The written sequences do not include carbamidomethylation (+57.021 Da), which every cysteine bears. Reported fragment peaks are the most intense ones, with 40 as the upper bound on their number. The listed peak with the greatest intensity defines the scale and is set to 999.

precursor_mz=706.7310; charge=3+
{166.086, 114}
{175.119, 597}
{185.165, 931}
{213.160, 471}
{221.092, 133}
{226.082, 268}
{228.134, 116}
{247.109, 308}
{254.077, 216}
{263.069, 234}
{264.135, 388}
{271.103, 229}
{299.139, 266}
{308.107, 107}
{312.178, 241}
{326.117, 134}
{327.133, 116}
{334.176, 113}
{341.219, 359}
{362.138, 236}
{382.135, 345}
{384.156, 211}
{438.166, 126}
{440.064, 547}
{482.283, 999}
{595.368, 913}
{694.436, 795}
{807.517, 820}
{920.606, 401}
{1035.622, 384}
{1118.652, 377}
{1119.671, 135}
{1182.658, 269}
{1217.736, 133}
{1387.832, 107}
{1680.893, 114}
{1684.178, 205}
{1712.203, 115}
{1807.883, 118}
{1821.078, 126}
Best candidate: IVQYYGLVM(+15.99)DLLVLGLHR
Match confidence: 0.99
Could also be: none close
Chemical formula: C99H160N24O25S
Matched intensity: 71%
Source protein: Pre-mRNA-processing-splicing factor 8 (PRPF8, Q6P2Q9)
Measured neutral mass: 2117.171 Da
Peptide ends: one end was not made by the enzyme
Marked peaks: 175.119 [y1]; 185.165 [a2]; 213.160 [b2]; 221.092 [int(YG)]; 228.134 [int(VQ)]; 247.109 [int(VM(+15.99))]; 263.069 [int(M(+15.99)D)]; 299.139 [int(YY-CO)]; 312.178 [y2]; 327.133 [int(YY)]; 334.176 [int(YGL)]; 341.219 [b3]; 362.138 [int(VM(+15.99)D)]; 384.156 [int(YYG)]; 482.283 [y4]; 595.368 [y5]; 694.436 [y6]; 807.517 [y7]; 920.606 [y8]; 1035.622 [y9]; 1182.658 [y10]; 1217.736 [y11-CH4SO]

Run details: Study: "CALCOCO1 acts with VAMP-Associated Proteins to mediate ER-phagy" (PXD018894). The biological material was derived from Homo sapiens. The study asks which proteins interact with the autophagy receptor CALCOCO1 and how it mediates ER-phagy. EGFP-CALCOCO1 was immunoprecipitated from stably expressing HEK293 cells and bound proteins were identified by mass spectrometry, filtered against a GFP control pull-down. The sample: strain: Flp-In T-REx HEK293; material: cell lysate; genotype: stable expression of EGFP-CALCOCO1; treatment: bait: EGFP-CALCOCO1; extract: GFP immunoprecipitate. Digestion of the proteins employed trypsin. Instrument: Q Exactive; fragmentation: HCD.